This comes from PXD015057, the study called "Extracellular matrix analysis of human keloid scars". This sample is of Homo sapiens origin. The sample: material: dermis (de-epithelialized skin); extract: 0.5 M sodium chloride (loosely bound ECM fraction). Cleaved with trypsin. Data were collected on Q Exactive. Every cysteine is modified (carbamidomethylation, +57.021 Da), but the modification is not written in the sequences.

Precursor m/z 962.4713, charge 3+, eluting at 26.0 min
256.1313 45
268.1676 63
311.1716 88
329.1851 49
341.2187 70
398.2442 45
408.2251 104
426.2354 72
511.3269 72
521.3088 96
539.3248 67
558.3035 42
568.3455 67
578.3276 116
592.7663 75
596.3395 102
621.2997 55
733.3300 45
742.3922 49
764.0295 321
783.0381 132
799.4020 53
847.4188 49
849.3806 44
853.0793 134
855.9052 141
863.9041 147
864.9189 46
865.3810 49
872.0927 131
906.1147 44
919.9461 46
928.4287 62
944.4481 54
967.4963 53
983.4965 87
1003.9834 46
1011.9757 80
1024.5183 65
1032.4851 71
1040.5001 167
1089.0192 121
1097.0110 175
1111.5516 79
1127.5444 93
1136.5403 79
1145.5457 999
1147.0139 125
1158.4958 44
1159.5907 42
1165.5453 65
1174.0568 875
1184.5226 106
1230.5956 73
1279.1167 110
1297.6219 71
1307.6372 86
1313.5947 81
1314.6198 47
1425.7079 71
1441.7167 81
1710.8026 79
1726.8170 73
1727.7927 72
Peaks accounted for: 256.1313 (internal TGP); 268.1676 (internal GPI); 311.1716 (b4-H2O); 329.1851 (b4); 398.2442 (a5); 408.2251 (b5-H2O); 426.2354 (b5); 511.3269 (a6); 521.3088 (b6-H2O); 539.3248 (b6); 558.3035 (y6); 568.3455 (a7); 578.3276 (b7-H2O); 596.3395 (b7); 855.9052 (y19++); 872.0927 (y30+++); 919.9461 (y21++); 967.4963 (y11); 1003.9834 (y23++); 1024.5183 (y12); 1032.4851 (y24++); 1089.0192 (y25++); 1111.5516 (y13); 1136.5403 (y26-H2O++); 1145.5457 (y26++); 1165.5453 (y27-NH3++); 1174.0568 (y27++); 1230.5956 (y28++); 1279.1167 (y29++); 1297.6219 (y15); 1307.6372 (y30++); 1425.7079 (y16); 1710.8026 (y19)
Rank 1: GLTGPIGP(+15.99)P(+15.99)GPAGAP(+15.99)GDKGESGPSGPAGPTGAR, 0.25; GLTGPIGPP(+15.99)GP(+15.99)AGAP(+15.99)GDKGESGPSGPAGPTGAR, 0.20; GLTGPIGP(+15.99)P(+15.99)GPAGAPGDKGESGPSGP(+15.99)AGPTGAR, 0.15; something else, 0.40
Localization is not certain.